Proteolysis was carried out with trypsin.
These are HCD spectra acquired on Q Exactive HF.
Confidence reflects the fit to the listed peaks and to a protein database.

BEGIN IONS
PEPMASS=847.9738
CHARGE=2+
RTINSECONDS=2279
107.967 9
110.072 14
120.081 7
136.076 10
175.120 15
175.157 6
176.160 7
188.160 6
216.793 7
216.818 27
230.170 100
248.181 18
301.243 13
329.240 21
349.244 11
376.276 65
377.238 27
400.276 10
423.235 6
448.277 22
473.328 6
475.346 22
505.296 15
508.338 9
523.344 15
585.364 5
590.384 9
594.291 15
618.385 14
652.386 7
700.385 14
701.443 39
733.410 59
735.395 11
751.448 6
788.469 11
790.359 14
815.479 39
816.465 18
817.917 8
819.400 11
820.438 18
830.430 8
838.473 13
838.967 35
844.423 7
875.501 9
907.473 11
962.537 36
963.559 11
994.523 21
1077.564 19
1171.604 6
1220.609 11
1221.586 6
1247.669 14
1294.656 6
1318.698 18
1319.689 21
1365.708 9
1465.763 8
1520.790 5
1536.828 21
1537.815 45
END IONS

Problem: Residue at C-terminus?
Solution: It is lysine (K).

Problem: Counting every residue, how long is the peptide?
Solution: 12 residues in total.

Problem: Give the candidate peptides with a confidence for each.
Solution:
1. [TMT6plex]-FAGIDSSSPEVK[TMT6plex] (99%)

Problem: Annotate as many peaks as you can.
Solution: 376.276 [y1]; 475.346 [y2]; 701.443 [y4]; 788.469 [y5]; 875.501 [y6]; 962.537 [y7]; 1077.564 [y8]; 1247.669 [y10]; 1318.698 [y11]; 377.238 [b1]; 448.277 [b2]; 505.296 [b3]; 618.385 [b4]; 733.410 [b5]; 820.438 [b6]; 907.473 [b7]; 994.523 [b8]; 1220.609 [b10]; 1319.689 [b11]; 349.244 [a1]; 590.384 [a4]; 838.967 [parent-H2O++]; 120.081 [imm(F)]; 230.170 [tag ion]

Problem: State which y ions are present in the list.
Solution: y1, y2, y4, y5, y6, y7, y8, y10 and y11.

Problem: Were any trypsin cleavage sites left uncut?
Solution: There are none.